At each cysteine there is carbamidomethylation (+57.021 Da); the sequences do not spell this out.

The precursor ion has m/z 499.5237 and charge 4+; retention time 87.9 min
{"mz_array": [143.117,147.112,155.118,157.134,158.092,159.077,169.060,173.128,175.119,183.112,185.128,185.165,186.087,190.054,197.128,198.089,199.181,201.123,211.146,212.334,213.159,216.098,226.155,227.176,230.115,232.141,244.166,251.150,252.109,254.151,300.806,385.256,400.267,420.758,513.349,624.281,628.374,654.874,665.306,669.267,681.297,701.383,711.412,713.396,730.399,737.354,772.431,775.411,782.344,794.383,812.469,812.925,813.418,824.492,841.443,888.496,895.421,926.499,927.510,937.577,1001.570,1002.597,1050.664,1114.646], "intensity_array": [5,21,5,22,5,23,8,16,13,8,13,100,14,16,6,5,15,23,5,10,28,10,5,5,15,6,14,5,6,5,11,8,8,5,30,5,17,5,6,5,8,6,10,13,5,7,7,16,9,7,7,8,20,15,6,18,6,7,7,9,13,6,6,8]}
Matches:
- IVTGGSDNHLILM(+15.99)DLRPK - 99%
Chemical formula: C86H147N25O27S | Monoisotopic mass: 1994.0619 Da | Share of listed intensity explained: 45% | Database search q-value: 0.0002 | Protein: Serine hydroxymethyltransferase (Shmt1, Q6TXG7) | Location: 546-563 | Protein's organism: Rattus norvegicus | Neutral mass: 1994.066 Da | Order not shown by the fragments: I1-V2, G5-L10
Explained peaks:
a2: 185.165
y4: 513.349
b2: 213.159
y1: 147.112
y7: 888.496
y5: 628.374
y6: 775.411
y7-CH4SO: 824.492
y2: 244.166
y8: 1001.570
y6-CH4SO: 711.412
int TGG: 216.098
y8-CH4SO: 937.577
y14++: 812.925
y3: 400.267
y15++: 841.443
y9-CH4SO: 1050.664
int TGG-H2O: 198.089
y2-H2O: 226.155

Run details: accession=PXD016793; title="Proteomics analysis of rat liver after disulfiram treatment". Organism: Rattus norvegicus. Sample conditions: strain: Sprague-Dawley; material: liver; treatment: none (standard diet alone); dose: 0 mg/kg body weight; medium: standard diet; time: 12 weeks. Proteolysis was carried out with trypsin. Spectra were acquired by HCD fragmentation; the instrument was Q Exactive.